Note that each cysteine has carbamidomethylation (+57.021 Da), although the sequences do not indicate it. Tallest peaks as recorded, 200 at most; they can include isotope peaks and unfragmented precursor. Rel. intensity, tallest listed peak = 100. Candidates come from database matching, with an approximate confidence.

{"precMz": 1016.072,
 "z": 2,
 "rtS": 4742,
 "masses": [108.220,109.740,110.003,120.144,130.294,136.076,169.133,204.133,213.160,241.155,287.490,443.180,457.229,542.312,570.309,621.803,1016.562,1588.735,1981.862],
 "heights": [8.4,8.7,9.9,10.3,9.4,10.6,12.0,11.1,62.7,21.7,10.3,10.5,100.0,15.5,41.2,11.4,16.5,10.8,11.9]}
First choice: [+26.0157]-TITDIVLNGTAFVTLEIGK
Conf.: 0.40
Alternative assignments: nothing close
Observed mass: 2030.129 Da
Peak annotations: b4+ = 457.23 | a2+ = 213.16 | b5+ = 570.31 | b2+ = 241.16 | y5-NH3+ = 542.31 | y2+ = 204.13

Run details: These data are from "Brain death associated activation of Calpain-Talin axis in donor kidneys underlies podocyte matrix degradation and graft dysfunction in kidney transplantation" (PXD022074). The sample was obtained from Homo sapiens. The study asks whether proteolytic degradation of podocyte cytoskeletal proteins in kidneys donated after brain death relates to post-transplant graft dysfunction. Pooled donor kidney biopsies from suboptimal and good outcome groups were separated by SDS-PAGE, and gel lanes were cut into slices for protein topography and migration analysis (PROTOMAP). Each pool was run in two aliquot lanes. enzyme=trypsin. Analysis was carried out on Q Exactive HF.